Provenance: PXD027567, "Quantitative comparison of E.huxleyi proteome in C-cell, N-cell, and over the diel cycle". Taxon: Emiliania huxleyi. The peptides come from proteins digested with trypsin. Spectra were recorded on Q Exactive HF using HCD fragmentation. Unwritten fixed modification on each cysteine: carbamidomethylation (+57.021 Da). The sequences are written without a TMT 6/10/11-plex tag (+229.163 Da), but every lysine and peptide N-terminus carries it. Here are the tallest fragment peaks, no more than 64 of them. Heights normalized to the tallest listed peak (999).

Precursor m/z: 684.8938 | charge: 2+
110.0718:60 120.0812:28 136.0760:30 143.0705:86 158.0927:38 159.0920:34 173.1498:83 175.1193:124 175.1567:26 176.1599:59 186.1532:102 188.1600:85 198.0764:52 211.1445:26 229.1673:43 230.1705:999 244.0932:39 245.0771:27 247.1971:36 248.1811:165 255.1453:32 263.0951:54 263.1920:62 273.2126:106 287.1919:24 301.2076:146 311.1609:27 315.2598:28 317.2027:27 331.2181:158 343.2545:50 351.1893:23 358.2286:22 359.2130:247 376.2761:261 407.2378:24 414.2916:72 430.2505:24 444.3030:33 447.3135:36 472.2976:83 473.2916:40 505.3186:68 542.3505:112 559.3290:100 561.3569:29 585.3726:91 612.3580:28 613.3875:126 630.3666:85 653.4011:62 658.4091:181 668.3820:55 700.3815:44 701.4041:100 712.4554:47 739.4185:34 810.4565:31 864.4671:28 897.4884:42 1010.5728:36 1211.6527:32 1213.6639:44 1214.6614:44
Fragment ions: y1 at 376.2761; y2 at 505.3186; y3 at 668.3820; y4 at 739.4185; y5 at 810.4565; y6 at 897.4884; y7 at 1010.5728; b1 at 359.2130; b2 at 472.2976; b3 at 559.3290; b4 at 630.3666; b5 at 701.4041; b6 at 864.4671; b4-H2O at 612.3580; a1 at 331.2181; a2 at 444.3030; imm Y at 136.0760; tag ion at 230.1705
What it could be:
* ELSAAYEK | confident, 99%
Chemical formula: C56[13C]8H103N11[15N]2O19
Precursor mass error: +2.1 ppm
Explained intensity: 47%
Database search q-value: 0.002
Specificity: one end was not made by the enzyme